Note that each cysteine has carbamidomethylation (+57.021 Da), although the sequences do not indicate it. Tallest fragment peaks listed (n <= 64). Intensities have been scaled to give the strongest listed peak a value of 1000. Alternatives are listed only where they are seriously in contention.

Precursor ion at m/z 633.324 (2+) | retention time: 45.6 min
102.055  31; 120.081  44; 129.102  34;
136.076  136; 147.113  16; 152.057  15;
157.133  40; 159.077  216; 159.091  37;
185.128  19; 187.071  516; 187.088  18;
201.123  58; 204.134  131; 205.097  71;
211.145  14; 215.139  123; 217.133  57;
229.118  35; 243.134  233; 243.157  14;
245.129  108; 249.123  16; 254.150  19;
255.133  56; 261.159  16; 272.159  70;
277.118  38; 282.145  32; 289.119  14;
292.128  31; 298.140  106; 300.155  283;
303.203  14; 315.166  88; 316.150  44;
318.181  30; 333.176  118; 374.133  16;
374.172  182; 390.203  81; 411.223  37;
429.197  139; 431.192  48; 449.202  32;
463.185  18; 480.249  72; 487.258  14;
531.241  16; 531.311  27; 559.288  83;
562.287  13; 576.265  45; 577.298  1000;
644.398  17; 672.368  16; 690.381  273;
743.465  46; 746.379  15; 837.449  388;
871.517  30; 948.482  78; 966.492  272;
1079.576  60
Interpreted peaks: 102.055 immonium E; 120.081 immonium F; 129.102 y1-H2O; 147.113 y1; 157.133 AL-CO internal; 159.077 a2; 185.128 AL internal; 187.071 b2; 204.134 y2; 211.145 LP internal; 215.139 LE-CO internal; 217.133 PF-CO internal; 243.134 LE internal; 245.129 PF internal; 249.123 EF-CO internal; 261.159 FL internal; 272.159 a3; 277.118 EF internal; 282.145 b3-H2O; 300.155 b3; 315.166 y3-H2O; 316.150 y3-NH3; 333.176 y3; 374.172 PFE internal; 390.203 LEF internal; 429.197 b4; 431.192 PFEG internal; 480.249 y4; 487.258 EFLP internal; 559.288 y5-H2O; 576.265 b5; 577.298 y5; 672.368 y6-H2O; 690.381 y6; 837.449 y7; 948.482 y8-H2O; 966.492 y8; 1079.576 y9
Peptide matches:
  DALEFLPFEGK (prob. 99%)
Mods: none | Chemical formula: C60H88N12O18 | Share of listed intensity explained: 85% | Backbone bonds with an ion: 9 of 10 | Protein match: tRNA (guanine(10)-N(2))-methyltransferase TRMT11 (TRMT11, Q7Z4G4) | Taxon: Homo sapiens

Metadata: The sample material stems from Homo sapiens. Deep proteome profiling of two hepatocellular carcinoma cell lines, Hep3B and MHCC97H, for the Chinese Human Proteome Project covering chromosomes 1, 8 and 20. Each cell line lysate was digested and separated into 24 fractions, and each was analysed in two technical replicates. Sample conditions: run type: fraction series; strain: Hep3B; material: cells; health: hepatocellular carcinoma; method: Q Exactive, data-dependent LC-MS/MS; fraction: fraction 4. Fragmentation: HCD.